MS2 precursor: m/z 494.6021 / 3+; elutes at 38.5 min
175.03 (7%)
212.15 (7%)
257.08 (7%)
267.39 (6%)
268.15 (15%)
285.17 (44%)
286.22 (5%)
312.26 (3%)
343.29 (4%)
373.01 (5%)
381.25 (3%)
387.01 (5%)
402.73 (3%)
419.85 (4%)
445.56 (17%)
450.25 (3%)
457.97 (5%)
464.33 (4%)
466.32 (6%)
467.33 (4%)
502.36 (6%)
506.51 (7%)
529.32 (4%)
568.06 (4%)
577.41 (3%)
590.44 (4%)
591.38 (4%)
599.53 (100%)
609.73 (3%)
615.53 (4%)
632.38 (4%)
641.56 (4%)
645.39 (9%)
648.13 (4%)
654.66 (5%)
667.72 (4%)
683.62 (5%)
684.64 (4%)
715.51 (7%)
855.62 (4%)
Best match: FHWRPIGYIHR
Confidence: 99%
Lower-ranked matches: n/a
Mods: none
Chemical formula: C72H100N22O13
Error: +0.3 ppm
Share of listed intensity explained: 63%
Matched peaks: 175.03 [y1] | 312.26 [y2] | 645.39 [y5] | 855.62 [y7] | 506.51 [y8^2] | 599.53 [y9^2] | 445.56 [y10^3] | 285.17 [b2] | 529.32 [b8^2] | 268.15 [b2-17] | 257.08 [a2]

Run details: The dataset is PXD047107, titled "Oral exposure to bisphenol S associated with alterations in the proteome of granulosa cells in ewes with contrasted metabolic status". The sample analysed here came from Ovis aries. Conditions of this sample: strain: Ile-de-France; material: granulosa cells from preovulatory follicles; fraction: gel band 1. The proteins underwent trypsin digestion. MS/MS acquired on LTQ Orbitrap Velos. Low-resolution MS/MS; allow 0.5 m/z on fragment masses.